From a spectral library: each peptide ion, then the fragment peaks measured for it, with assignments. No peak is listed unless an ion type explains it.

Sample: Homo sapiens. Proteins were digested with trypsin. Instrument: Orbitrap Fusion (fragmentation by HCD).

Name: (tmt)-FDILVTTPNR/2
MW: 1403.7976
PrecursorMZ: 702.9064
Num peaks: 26
120.081 137 imm F
158.092 90 y1-NH3
175.119 382 y1
201.124 42 int(VT)
212.102 121 int(PN)
230.170 999 cleaved tag
272.135 128 y2-NH3
349.243 85 a1
369.187 344 y3-NH3
386.214 160 y3
470.236 56 y4-NH3
487.266 51 y4
492.265 672 b2
577.351 52 a3
605.350 357 b3
687.379 124 y6
690.440 52 a4
694.394 57 precursor-NH3²⁺
718.433 514 b4
800.461 122 y7
817.503 252 b5
913.545 366 y8
918.554 108 b6
1001.579 66 b7-H2O
1019.600 49 b7
1028.570 183 y9
Confidence: firm

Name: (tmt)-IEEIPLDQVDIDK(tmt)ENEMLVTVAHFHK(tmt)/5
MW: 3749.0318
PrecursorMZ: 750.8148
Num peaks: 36
120.080 104 imm F
183.149 203 int(IP-CO)
201.123 62 int(VT)
211.143 102 int(IP)
230.170 253 cleaved tag
244.092 136 int(DQ)
285.134 44 int(HF)
326.170 262 int(PLD)
343.252 56 b1
376.275 320 y1
399.233 120 y4²⁺
434.752 81 y5²⁺
454.228 124 int(PLDQ)
472.296 97 b2
473.294 47 int(DK(tmt))
484.289 41 y6²⁺
513.333 386 y2
534.810 84 y7²⁺
573.343 103 a3
584.344 71 y8²⁺
601.338 747 b3
640.886 48 y9²⁺
660.401 304 y3
686.430 122 a4
706.408 38 y10²⁺
714.421 999 b4
790.441 53 y16³⁺
797.460 198 y4
828.784 110 y17³⁺
861.807 51 y18³⁺
868.498 164 y5
924.560 92 b6
942.832 49 y20³⁺
967.567 54 y6
1039.586 117 b7
1068.612 118 y7
Confidence: firm

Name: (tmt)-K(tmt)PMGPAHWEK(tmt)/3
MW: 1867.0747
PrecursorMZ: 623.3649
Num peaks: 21
159.091 53 imm W
230.170 999 cleaved tag
294.217 117 b1²⁺
376.275 330 y1
414.730 86 y4²⁺
436.773 166 b4²⁺
505.318 286 y2
520.822 135 b6²⁺
559.432 55 a1
587.427 217 b1
589.349 78 b7²⁺
589.849 92 b7²⁺ iso1
641.334 70 y9²⁺
691.395 503 y3
828.454 113 y4
872.541 79 b4
899.502 53 y5
1012.631 98 a6
1040.635 119 b6
1053.562 72 y7
1281.659 86 y9
Confidence: firm

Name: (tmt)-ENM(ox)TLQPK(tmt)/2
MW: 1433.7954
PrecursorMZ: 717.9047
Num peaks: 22
230.170 401 cleaved tag
331.216 65 a1
359.212 135 b1
376.278 84 y1
445.260 207 a2
473.254 80 b2
473.328 662 y2
556.293 42 b3-CH4SO
584.364 64 y3-NH3
601.385 64 y3
620.291 20 b3
657.341 109 b4-CH4SO
685.904 999 precursor-CH4SO²⁺
714.472 115 y4
721.338 32 b4
770.420 146 b5-CH4SO
798.486 26 y5-NH3
806.429 20 a5
815.518 35 y5
834.423 45 b5
898.482 274 b6-CH4SO
962.477 49 b6
Confidence: firm